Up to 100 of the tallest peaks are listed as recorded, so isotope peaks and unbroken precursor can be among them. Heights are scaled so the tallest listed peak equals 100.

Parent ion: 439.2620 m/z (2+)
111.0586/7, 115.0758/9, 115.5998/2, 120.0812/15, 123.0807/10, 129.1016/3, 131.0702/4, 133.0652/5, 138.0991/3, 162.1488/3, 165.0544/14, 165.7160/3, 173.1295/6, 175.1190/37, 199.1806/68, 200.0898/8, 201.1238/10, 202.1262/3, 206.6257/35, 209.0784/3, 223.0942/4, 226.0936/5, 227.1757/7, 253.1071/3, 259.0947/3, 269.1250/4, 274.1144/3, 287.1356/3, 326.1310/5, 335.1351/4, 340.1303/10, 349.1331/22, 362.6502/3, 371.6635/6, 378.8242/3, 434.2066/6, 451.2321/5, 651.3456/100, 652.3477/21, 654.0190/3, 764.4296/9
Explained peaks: 175.1190 = y1 +R, 451.2321 = y3 +FE, 651.3456 = y5 +SL, 764.4296 = y6 +I, 227.1757 = b2 +LI, 287.1356 = y2-NH3, 434.2066 = y3-NH3, 199.1806 = a2, 173.1295 = int. IS-CO, 201.1238 = int. IS, 120.0812 = immonium F, 202.1262 = int. IS iso1, 652.3477 = y5 iso1
Best candidate: LISLFER [90%]
PTMs: none | Formula: C41H68N10O11 | Precursor error: +2.9 ppm | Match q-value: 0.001 | Organism: Pyrococcus furiosus | Precursor neutral mass: 876.509 Da | Residues whose order the peaks leave open: S3-L4, F5-E6

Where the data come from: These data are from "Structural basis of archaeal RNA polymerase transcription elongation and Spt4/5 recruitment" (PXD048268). The specimen is from Pyrococcus furiosus. Sample conditions: material: His-tag affinity eluate from cell lysate; genotype: His-tagged rpoD (RNA polymerase subunit D); treatment: pulldown bait: His-tagged RNA polymerase; time: 12 hours growth; medium: half-strength SME with yeast extract, peptone, pyruvate; setting: 95 °C, anaerobic. Digestion enzyme: trypsin. Run on Q Exactive HF.